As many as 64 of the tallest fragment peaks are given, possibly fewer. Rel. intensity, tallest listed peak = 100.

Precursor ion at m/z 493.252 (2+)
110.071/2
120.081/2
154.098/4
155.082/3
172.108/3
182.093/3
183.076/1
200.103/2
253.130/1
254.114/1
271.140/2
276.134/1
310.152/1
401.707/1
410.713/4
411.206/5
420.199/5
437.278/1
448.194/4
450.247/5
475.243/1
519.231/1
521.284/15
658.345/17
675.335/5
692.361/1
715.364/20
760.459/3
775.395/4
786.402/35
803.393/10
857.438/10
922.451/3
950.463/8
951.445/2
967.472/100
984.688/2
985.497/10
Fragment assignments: 110.071 is imm(H); 120.081 is imm(F); 172.108 is a2; 182.093 is b2-18; 183.076 is b2-17; 200.103 is b2; 253.130 is b3-18; 254.114 is b3-17; 271.140 is b3; 276.134 is y2-18; 310.152 is b4-18; 401.707 is b8-18^2+; 410.713 is b8^2+; 448.194 is b5-17; 450.247 is y3; 519.231 is b6-17; 521.284 is y4; 658.345 is y5; 675.335 is b7-17; 692.361 is b7; 715.364 is y6; 786.402 is y7; 803.393 is b8-17; 857.438 is y8; 985.497 is parent
Candidate peptides:
1. QAAGHARQF, 0.99
Elemental formula: C42H64N16O12
Intensity explained: 53%
Bond coverage: 8 of 8
Source protein: Signal-induced proliferation-associated protein 1 (SIPA1, Q96FS4)
Residues: 516-524
Protein's organism: Homo sapiens
Precursor neutral mass: 984.489 Da
Order not fixed by the main ion series: none

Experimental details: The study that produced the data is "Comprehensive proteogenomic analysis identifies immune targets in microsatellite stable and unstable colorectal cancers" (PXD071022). organism=Homo sapiens. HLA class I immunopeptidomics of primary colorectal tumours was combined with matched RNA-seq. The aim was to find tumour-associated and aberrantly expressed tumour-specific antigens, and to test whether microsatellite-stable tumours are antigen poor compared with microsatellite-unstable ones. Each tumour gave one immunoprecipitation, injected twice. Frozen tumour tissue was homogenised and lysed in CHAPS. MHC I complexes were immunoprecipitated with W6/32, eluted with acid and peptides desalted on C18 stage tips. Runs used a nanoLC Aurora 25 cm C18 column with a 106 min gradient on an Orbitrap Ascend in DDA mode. Sample details: material: primary tumor tissue (colon); clinical group: colorectal signet ring cell carcinoma; extract: HLA class I peptides (W6/32 immunoprecipitation). Protease digestion: not performed. Analysis was carried out on Orbitrap Ascend.